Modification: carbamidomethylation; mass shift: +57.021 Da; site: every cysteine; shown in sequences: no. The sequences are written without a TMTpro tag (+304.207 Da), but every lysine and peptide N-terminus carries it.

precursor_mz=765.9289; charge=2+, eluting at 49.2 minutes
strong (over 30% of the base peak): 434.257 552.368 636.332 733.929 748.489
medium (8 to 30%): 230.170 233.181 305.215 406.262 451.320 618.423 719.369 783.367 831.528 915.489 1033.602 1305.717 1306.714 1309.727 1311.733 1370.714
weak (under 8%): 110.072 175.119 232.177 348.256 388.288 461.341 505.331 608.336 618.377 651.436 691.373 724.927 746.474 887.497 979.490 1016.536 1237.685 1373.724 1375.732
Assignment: EW(ox)M(ox)PVTK (probable)
Molecular formula: C57[13C]14H113N11[15N]4O19S
Calculated mass: 1529.8409 Da
Error: +1.5 ppm
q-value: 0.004
Protein match: Small ribosomal subunit protein uS5 (RPS2, P15880)
Location: 59-65
Precursor neutral mass: 1529.843 Da
Residues whose order the peaks leave open: none
Peak labels: 305.215 [intact tag], 406.262 [a1], 434.257 [b1], 451.320 [y1], 552.368 [y2], 608.336 [a2], 636.332 [b2], 651.436 [y3], 719.369 [b3-CH4SO], 733.929 [precursor-CH4SO++], 748.489 [y4], 783.367 [b3], 831.528 [y5-CH4SO], 915.489 [b5-CH4SO], 979.490 [b5], 1016.536 [b6-CH4SO], 1033.602 [y6-CH4SO]

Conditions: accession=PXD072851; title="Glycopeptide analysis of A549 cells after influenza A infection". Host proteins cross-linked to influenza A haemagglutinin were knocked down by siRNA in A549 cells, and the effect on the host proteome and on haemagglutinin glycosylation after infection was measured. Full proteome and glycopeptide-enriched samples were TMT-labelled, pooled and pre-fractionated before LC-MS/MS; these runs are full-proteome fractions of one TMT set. Experimental condition: organism: Homo sapiens; influenza A virus; strain: A549; material: cells; fraction: F13. The digest was prepared with trypsin. For these spectra the fragmentation method was HCD.